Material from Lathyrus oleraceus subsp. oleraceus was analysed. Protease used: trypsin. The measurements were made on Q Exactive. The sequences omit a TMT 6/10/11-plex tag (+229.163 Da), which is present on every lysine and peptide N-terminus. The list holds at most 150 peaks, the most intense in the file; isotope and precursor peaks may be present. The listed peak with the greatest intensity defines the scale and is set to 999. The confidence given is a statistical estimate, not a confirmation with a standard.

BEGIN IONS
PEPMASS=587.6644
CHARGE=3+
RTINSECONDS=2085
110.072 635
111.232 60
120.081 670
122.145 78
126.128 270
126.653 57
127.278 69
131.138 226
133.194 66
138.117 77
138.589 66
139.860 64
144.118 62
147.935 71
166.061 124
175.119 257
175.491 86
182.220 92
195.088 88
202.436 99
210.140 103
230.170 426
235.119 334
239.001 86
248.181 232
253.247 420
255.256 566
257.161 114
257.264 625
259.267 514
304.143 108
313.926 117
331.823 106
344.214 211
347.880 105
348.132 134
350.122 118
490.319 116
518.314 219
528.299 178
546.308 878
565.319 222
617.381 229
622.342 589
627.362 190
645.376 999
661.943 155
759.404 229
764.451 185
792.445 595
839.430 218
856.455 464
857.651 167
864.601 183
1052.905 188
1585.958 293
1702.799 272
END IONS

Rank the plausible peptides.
{"NTTVFIPHGPGHVR": 0.99}

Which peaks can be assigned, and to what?
110.072: immonium H
120.081: immonium F
126.128: tag reporter
131.138: tag reporter
175.119: y1
195.088: int HG
230.170: tag ion
235.119: int PH
257.161: y2-NH3
344.214: b1
518.314: a3
528.299: b3-H2O
546.308: b3
565.319: y5
617.381: a4
622.342: y6
627.362: b4-H2O
645.376: b4
759.404: y7
764.451: a5
792.445: b5
839.430: y8-NH3
856.455: y8

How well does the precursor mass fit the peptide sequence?
Theoretical m/z 587.6634; mass error +1.6 ppm.

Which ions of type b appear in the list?
b1, b3, b4 and b5.

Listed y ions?
y1, y5, y6, y7 and y8.

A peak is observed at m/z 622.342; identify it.
Peak at m/z 622.342, assigned y6: the last 6 residues (GPGHVR), charge 1+.